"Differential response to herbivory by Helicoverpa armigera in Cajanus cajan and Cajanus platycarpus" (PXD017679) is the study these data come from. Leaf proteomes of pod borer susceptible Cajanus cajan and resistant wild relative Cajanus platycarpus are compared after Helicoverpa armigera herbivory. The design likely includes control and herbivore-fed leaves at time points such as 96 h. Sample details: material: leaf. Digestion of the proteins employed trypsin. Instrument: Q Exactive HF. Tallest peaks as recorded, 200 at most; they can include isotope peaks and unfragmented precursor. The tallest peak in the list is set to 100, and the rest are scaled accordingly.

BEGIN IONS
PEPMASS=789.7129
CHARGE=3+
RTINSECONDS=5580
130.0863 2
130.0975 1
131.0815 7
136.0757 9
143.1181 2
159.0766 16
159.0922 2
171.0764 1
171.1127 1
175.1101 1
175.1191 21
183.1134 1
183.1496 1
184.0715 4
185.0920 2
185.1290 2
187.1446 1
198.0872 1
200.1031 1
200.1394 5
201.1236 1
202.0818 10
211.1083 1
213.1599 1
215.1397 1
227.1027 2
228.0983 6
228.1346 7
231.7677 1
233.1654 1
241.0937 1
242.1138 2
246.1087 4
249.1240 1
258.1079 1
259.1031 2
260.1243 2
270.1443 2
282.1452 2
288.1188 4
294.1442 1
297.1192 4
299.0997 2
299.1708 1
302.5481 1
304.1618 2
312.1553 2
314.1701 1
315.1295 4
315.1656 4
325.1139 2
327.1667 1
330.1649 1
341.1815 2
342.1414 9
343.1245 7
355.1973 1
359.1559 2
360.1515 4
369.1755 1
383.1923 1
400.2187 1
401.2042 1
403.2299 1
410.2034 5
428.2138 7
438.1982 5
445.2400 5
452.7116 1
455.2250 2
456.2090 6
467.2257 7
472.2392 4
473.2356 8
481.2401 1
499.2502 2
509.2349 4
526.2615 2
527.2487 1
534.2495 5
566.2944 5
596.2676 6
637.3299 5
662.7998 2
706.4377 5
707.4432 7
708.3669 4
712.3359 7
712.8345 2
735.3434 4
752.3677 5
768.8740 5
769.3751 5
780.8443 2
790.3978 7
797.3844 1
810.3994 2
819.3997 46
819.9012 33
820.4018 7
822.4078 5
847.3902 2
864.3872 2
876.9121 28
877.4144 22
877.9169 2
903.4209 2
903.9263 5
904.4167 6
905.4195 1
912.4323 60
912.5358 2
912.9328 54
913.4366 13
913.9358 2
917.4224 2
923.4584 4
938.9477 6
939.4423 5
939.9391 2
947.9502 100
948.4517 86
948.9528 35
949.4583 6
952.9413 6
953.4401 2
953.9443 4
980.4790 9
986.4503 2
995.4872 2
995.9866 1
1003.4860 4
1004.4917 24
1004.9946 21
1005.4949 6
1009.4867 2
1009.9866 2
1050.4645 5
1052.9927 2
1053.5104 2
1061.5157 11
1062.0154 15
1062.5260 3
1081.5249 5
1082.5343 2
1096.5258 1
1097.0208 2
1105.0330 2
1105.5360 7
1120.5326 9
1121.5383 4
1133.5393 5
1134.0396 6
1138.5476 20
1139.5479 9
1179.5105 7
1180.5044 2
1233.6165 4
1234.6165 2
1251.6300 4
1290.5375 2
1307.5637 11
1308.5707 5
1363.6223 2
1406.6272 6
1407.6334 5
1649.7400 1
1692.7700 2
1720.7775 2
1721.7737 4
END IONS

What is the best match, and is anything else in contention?
TGSNLAADTLVQEWEREYER [99%]

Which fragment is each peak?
[(175.1191, "y1 +R"), (304.1618, "y2 +E"), (467.2257, "y3 +Y"), (596.2676, "y4 +E"), (752.3677, "y5 +R"), (534.2495, "y7++ +WE"), (662.7998, "y9++ +QE"), (712.3359, "y10++ +V"), (768.8740, "y11++ +L"), (819.3997, "y12++ +T"), (876.9121, "y13++ +D"), (912.4323, "y14++ +A"), (947.9502, "y15++ +A"), (1004.4917, "y16++ +L"), (1061.5157, "y17++ +N"), (1105.0330, "y18++ +S"), (1133.5393, "y19++ +G"), (159.0766, "b2 +TG"), (246.1087, "b3 +S"), (360.1515, "b4 +N"), (473.2356, "b5 +L"), (735.3434, "y5-NH3"), (864.3872, "y6-NH3"), (1050.4645, "y7-NH3"), (1179.5105, "y8-NH3"), (1307.5637, "y9-NH3"), (1406.6272, "y10-NH3"), (810.3994, "y12-H2O++"), (903.4209, "y14-H2O++"), (903.9263, "y14-NH3++"), (938.9477, "y15-H2O++"), (995.4872, "y16-H2O++"), (1052.9927, "y17-NH3++"), (1096.5258, "y18-NH3++"), (228.0983, "b3-H2O"), (342.1414, "b4-H2O"), (343.1245, "b4-NH3"), (455.2250, "b5-H2O"), (456.2090, "b5-NH3"), (526.2615, "b6-H2O"), (527.2487, "b6-NH3"), (131.0815, "a2"), (445.2400, "a5"), (184.0715, "int. SN-H2O"), (185.1290, "int. LA"), (187.1446, "int. TL-CO"), (200.1394, "int. NL-CO"), (202.0818, "int. SN"), (213.1599, "int. LV"), (215.1397, "int. TL"), (228.1346, "int. NL"), (241.0937, "int. GSN-H2O"), (258.1079, "int. QE"), (259.1031, "int. GSN"), (288.1188, "int. ADT"), (299.1708, "int. NLA"), (312.1553, "int. DTL-H2O"), (315.1656, "int. SNL"), (330.1649, "int. DTL"), (359.1559, "int. AADT"), (401.2042, "int. ADTL"), (136.0757, "Imm-Y"), (159.0922, "Imm-W"), (712.8345, "y10++ 13C"), (769.3751, "y11++ 13C"), (819.9012, "y12++ 13C"), (820.4018, "y12++ 13C2"), (877.4144, "y13++ 13C"), (877.9169, "y13++ 13C2"), (912.9328, "y14++ 13C"), (913.4366, "y14++ 13C2"), (913.9358, "y14++ 13C3"), (939.4423, "y15-H2O++ 13C"), (939.9391, "y15-H2O++ 13C2"), (948.4517, "y15++ 13C"), (948.9528, "y15++ 13C2"), (949.4583, "y15++ 13C3"), (995.9866, "y16-H2O++ 13C"), (1004.9946, "y16++ 13C"), (1005.4949, "y16++ 13C2"), (1062.0154, "y17++ 13C"), (1062.5260, "y17++ 13C2"), (1097.0208, "y18-NH3++ 13C"), (1134.0396, "y19++ 13C"), (1180.5044, "y8-NH3 13C"), (1308.5707, "y9-NH3 13C"), (1407.6334, "y10-NH3 13C")]

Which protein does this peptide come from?
Peptidyl-prolyl cis-trans isomerase B (KK1_001861, A0A151SLL2), residues 189 to 208.

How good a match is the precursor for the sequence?
theoretical_mz=789.7119; error=+1.3 ppm.

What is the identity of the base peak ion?
Assignment for m/z 947.9502: y15++, i.e. the last 15 residues (AADTLVQEWEREYER), charge 2+.

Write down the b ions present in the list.
b2, b3, b4 and b5.